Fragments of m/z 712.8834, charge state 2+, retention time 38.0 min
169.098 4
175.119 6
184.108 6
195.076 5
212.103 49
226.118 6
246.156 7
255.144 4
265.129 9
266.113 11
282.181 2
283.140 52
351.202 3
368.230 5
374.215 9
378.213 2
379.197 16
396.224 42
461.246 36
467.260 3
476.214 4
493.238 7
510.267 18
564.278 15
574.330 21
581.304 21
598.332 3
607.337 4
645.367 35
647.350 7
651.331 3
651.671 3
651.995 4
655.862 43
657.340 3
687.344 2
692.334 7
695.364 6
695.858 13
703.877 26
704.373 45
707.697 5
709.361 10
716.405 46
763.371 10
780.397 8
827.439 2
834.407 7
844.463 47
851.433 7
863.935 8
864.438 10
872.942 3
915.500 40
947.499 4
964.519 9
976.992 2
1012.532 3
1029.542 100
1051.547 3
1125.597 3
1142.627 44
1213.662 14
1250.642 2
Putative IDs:
  NPALNAQAALSQAR: confident
Modifications: none
Precursor mass error: -0.7 ppm
Share of listed intensity explained: 92%
Precursor neutral mass: 1423.752 Da
Residues whose order the peaks leave open: none
Ion assignments: 169.10 (internal-PA), 175.12 (y1), 184.11 (a2), 195.08 (b2-NH3), 212.10 (b2), 246.16 (y2), 255.14 (a3), 265.13 (b3-H2O), 266.11 (b3-NH3), 282.18 (internal-PAL), 283.14 (b3), 368.23 (a4), 374.22 (y3), 378.21 (b4-H2O), 379.20 (b4-NH3), 396.22 (b4), 461.25 (y4), 467.26 (internal-PALNA), 493.24 (b5-NH3), 510.27 (b5), 564.28 (b6-NH3), 574.33 (y5), 581.30 (b6), 598.33 (y12-H2O^2), 607.34 (y12^2), 645.37 (y6), 647.35 (y13-NH3^2), 655.86 (y13^2), 692.33 (b7-NH3), 703.88 (parent-H2O^2), 704.37 (parent-NH3^2), 709.36 (b7), 716.41 (y7), 763.37 (b8-NH3), 780.40 (b8), 827.44 (y8-NH3), 834.41 (b9-NH3), 844.46 (y8), 851.43 (b9), 915.50 (y9), 947.50 (b10-NH3), 964.52 (b10), 1029.54 (y10), 1051.55 (b11), 1125.60 (y11-NH3), 1142.63 (y11), 1213.66 (y12), 1250.64 (b13)

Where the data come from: Sample origin: Homo sapiens. Ions fragmented via HCD.